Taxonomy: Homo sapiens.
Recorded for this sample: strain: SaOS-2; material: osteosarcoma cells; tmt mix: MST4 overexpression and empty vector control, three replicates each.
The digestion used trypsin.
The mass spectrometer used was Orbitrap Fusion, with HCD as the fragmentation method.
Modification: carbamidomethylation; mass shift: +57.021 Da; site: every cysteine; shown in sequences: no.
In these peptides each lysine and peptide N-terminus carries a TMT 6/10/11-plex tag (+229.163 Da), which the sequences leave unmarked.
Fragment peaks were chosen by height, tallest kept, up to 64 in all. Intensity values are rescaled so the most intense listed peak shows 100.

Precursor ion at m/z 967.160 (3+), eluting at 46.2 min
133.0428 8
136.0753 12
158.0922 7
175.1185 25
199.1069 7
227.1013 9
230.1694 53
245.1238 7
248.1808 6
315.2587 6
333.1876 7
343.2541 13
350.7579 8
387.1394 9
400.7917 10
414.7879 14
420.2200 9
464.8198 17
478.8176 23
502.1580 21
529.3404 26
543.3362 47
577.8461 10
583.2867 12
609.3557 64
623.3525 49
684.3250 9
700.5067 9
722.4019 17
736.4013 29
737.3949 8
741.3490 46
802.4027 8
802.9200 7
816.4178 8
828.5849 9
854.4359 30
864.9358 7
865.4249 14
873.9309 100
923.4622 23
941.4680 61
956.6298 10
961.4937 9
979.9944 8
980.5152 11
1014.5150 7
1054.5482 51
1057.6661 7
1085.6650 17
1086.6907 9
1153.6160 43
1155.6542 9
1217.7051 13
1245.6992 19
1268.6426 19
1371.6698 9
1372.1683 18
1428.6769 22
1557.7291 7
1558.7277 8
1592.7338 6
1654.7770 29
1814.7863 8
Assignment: LKQQECPECDVLSLGTYSASR
Confidence: almost certain, 99%
Competing matches: none in contention
Mods: only the fixed ones
Matched intensity: 79%
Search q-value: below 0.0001
Neutral mass: 2898.458 Da
Assignments:
175.1185: y1
333.1876: y3
420.2200: y4
583.2867: y5
684.3250: y6
741.3490: y7
854.4359: y8
941.4680: y9
1054.5482: y10
1153.6160: y11
1268.6426: y12
1428.6769: y13
1557.7291: y14
1654.7770: y15
1814.7863: y16
343.2541: b1
700.5067: b2
350.7579: b2^2+
414.7879: b3^2+
956.6298: b4
478.8176: b4^2+
1085.6650: b5
543.3362: b5^2+
1245.6992: b6
623.3525: b6^2+
736.4013: b8^2+
816.4178: b9^2+
873.9309: b10^2+
923.4622: b11^2+
979.9944: b12^2+
158.0922: y1-NH3
245.1238: y2-NH3
864.9358: b10-H2O^2+
865.4249: b10-NH3^2+
1014.5150: b13-H2O^2+
315.2587: a1
1217.7051: a6
961.4937: precursor-NH3^3+
199.1069: internal-PE-CO
227.1013: internal-PE
502.1580: internal-PECD
133.0428: immonium C(cam)
136.0753: immonium Y
230.1694: intact tag
1558.7277: y14 isotope